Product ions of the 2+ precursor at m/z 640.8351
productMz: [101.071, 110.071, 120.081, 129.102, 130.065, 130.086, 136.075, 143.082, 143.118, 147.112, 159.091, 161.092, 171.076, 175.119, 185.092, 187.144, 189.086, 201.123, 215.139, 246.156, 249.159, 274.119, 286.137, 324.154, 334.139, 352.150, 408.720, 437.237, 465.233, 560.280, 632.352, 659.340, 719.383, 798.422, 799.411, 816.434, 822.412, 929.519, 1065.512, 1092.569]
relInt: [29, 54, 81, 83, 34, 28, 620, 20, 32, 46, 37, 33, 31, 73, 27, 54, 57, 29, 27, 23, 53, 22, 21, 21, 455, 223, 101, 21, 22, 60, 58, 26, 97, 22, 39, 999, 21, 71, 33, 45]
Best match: TSYLPSGGPFVR (almost certain, 99%)
Mods: none
Chemical formula: C59H89N15O17
Calculated mass: 1279.6561 Da
Precursor mass error: -0.3 ppm
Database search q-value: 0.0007
Observed mass: 1279.656 Da
Specificity: one end was not made by the enzyme
Order not fixed by the main ion series: T1-S2, G7-V11
Interpreted peaks:
ion	m/z
immonium F	120.081
immonium Y	136.075
a2	161.092
b2-18	171.076
y1	175.119
internal PS	185.092
b2	189.086
a3	324.154
b3-18	334.139
b3	352.150
y8(2+)	408.720
a4	437.237
b4	465.233
y6	632.352
y7	719.383
y8-18	798.422
y8-17	799.411
y8	816.434
y9	929.519

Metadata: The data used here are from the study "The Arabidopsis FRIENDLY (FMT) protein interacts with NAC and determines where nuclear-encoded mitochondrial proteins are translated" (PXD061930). This one is from Arabidopsis thaliana. Sample conditions: material: seedlings; time: 8 days growth, 6 h biotin labelling; medium: liquid medium; extract: streptavidin-purified biotinylated proteins, on-bead trypsin digest. Protein cleavage by trypsin. The instrument used was Q Exactive Plus.